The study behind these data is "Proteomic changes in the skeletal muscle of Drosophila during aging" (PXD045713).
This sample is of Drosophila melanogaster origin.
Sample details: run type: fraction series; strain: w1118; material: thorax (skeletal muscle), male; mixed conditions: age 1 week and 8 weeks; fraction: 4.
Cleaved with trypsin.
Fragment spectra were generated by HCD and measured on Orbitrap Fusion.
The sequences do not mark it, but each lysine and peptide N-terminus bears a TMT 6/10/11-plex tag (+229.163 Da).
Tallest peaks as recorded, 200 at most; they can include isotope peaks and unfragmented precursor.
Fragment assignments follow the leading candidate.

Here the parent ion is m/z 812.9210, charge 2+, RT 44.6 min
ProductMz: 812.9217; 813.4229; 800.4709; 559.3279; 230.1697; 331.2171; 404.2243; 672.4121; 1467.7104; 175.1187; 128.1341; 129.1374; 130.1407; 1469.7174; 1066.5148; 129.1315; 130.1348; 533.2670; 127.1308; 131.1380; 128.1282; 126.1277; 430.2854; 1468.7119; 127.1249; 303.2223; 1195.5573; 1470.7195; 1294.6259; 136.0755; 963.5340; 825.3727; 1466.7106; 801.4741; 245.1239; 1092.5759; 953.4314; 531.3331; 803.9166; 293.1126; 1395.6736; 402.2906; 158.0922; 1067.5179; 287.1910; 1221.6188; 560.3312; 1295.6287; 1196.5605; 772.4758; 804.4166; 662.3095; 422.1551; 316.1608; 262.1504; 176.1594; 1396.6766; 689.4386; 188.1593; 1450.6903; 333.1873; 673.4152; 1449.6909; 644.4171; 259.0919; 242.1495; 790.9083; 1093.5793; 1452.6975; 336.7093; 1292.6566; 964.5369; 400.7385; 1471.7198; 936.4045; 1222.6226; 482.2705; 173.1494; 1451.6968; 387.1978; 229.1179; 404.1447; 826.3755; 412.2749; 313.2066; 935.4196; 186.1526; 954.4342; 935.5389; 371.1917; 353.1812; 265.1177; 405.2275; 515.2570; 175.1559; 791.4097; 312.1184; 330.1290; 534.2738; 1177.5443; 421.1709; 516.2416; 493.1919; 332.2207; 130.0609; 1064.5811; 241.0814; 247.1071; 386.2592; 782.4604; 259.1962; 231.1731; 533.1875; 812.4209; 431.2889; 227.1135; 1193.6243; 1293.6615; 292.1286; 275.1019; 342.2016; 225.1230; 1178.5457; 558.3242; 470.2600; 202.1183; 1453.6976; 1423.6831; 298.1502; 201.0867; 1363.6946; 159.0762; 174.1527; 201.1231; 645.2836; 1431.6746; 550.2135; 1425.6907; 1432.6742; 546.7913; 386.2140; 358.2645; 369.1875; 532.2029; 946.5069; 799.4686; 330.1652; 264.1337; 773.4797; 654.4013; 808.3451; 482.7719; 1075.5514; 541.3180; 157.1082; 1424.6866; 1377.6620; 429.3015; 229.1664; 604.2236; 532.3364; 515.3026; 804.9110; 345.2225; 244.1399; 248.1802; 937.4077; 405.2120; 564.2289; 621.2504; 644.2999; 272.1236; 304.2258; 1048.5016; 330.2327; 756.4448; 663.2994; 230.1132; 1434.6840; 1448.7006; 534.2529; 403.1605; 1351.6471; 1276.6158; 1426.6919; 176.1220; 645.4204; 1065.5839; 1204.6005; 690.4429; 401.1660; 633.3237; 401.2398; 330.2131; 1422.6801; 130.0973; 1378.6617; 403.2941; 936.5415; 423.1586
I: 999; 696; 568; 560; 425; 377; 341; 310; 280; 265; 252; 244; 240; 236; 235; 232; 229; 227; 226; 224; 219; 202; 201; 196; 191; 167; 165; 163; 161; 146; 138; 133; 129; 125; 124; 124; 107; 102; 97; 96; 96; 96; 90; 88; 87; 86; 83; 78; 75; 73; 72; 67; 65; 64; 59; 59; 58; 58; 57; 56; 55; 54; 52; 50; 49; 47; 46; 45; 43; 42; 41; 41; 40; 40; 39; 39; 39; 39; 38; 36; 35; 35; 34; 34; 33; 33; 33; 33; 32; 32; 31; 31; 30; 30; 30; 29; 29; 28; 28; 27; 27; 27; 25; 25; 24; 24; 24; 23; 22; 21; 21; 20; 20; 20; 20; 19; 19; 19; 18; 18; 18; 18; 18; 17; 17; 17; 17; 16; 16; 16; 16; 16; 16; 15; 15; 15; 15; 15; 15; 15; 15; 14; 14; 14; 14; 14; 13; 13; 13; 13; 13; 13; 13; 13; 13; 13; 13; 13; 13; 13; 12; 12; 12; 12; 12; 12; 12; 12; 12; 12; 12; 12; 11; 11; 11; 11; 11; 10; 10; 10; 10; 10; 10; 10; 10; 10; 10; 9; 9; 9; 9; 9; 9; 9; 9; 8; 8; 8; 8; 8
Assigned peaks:
| m/z | ion |
|---|---|
| 126.1277 | reporter |
| 127.1249 | reporter |
| 127.1308 | reporter |
| 128.1282 | reporter |
| 128.1341 | reporter |
| 129.1315 | reporter |
| 129.1374 | reporter |
| 130.1348 | reporter |
| 130.1407 | reporter |
| 131.1380 | reporter |
| 136.0755 | Imm-Y |
| 157.1082 | y1-H2O |
| 158.0922 | y1-NH3 |
| 159.0762 | internal AS |
| 175.1187 | y1 |
| 176.1220 | y1 M+1 |
| 201.0867 | internal EA |
| 201.1231 | internal VE-CO |
| 229.1179 | internal VE |
| 230.1132 | internal AAS |
| 230.1697 | tag ion |
| 231.1731 | tag ion M+1 |
| 241.0814 | internal EE-H2O |
| 242.1495 | internal LQ |
| 244.1399 | y2-H2O |
| 245.1239 | y2-NH3 |
| 259.0919 | internal EE |
| 262.1504 | y2 |
| 264.1337 | internal QY-CO |
| 265.1177 | internal YE-CO |
| 272.1236 | internal EAA |
| 275.1019 | internal YE-H2O |
| 292.1286 | internal QY |
| 293.1126 | internal YE |
| 303.2223 | a1 |
| 304.2258 | a1 M+1 |
| 312.1184 | internal EEA-H2O |
| 316.1608 | y3-NH3 |
| 330.1290 | internal EEA |
| 331.2171 | b1 |
| 332.2207 | b1 M+1 |
| 333.1873 | y3 |
| 342.2016 | internal VEL |
| 353.1812 | internal ELQ-H2O |
| 371.1917 | internal ELQ |
| 386.2140 | y4-H2O |
| 387.1978 | y4-NH3 |
| 401.1660 | internal EEAA |
| 402.2906 | a2 |
| 403.1605 | internal QYE-H2O |
| 403.2941 | a2 M+1 |
| 404.1447 | internal YEE-H2O |
| 404.2243 | y4 |
| 405.2120 | internal LQY |
| 405.2275 | y4 M+1 |
| 412.2749 | b2-H2O |
| 421.1709 | internal QYE |
| 422.1551 | internal YEE |
| 423.1586 | internal YEE M+1 |
| 430.2854 | b2 |
| 431.2889 | b2 M+1 |
| 470.2600 | internal VELQ |
| 493.1919 | internal YEEA |
| 515.2570 | y5-H2O |
| 516.2416 | y5-NH3 |
| 531.3331 | a3 |
| 532.3364 | a3 M+1 |
| 533.2670 | y5 |
| 534.2529 | internal ELQY |
| 534.2738 | y5 M+1 |
| 541.3180 | b3-H2O |
| 550.2135 | internal QYEE |
| 559.3279 | b3 |
| 560.3312 | b3 M+1 |
| 644.2999 | y6-H2O |
| 644.4171 | a4 |
| 645.2836 | y6-NH3 |
| 645.4204 | a4 M+1 |
| 654.4013 | b4-H2O |
| 662.3095 | y6 |
| 672.4121 | b4 |
| 673.4152 | b4 M+1 |
| 772.4758 | a5 |
| 773.4797 | a5 M+1 |
| 782.4604 | b5-H2O |
| 800.4709 | b5 |
| 801.4741 | b5 M+1 |
| 803.9166 | prec-H2O²⁺ |
| 804.4166 | prec-H2O²⁺ M+1 |
| 804.9110 | prec-H2O²⁺ M+2 |
| 808.3451 | y7-NH3 |
| 812.9217 | prec²⁺ |
| 813.4229 | prec²⁺ M+1 |
| 825.3727 | y7 |
| 826.3755 | y7 M+1 |
| 935.4196 | y8-H2O |
| 935.5389 | a6 |
| 936.4045 | y8-NH3 |
| 936.5415 | a6 M+1 |
| 937.4077 | y8-NH3 M+1 |
| 946.5069 | b6-NH3 |
| 953.4314 | y8 |
| 954.4342 | y8 M+1 |
| 963.5340 | b6 |
| 964.5369 | b6 M+1 |
| 1048.5016 | y9-H2O |
| 1064.5811 | a7 |
| 1065.5839 | a7 M+1 |
| 1066.5148 | y9 |
| 1067.5179 | y9 M+1 |
| 1075.5514 | b7-NH3 |
| 1092.5759 | b7 |
| 1093.5793 | b7 M+1 |
| 1177.5443 | y10-H2O |
| 1178.5457 | y10-H2O M+1 |
| 1193.6243 | a8 |
| 1195.5573 | y10 |
| 1196.5605 | y10 M+1 |
| 1204.6005 | b8-NH3 |
| 1221.6188 | b8 |
| 1222.6226 | b8 M+1 |
| 1276.6158 | y11-H2O |
| 1292.6566 | b9 |
| 1293.6615 | b9 M+1 |
| 1294.6259 | y11 |
| 1295.6287 | y11 M+1 |
| 1363.6946 | b10 |
Sequence: TVELQYEEAASR
Confidence in the match: almost certain
PTMs: only the fixed ones
Elemental formula: C67[13C]4H114N17[15N]O25
Calculated mass: 1623.8307 Da
Intensity explained: 82%
Bond coverage: 11 of 11
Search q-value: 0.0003
Source protein: Paramyosin, long form (Prm, P35415)
Position in protein: 631-642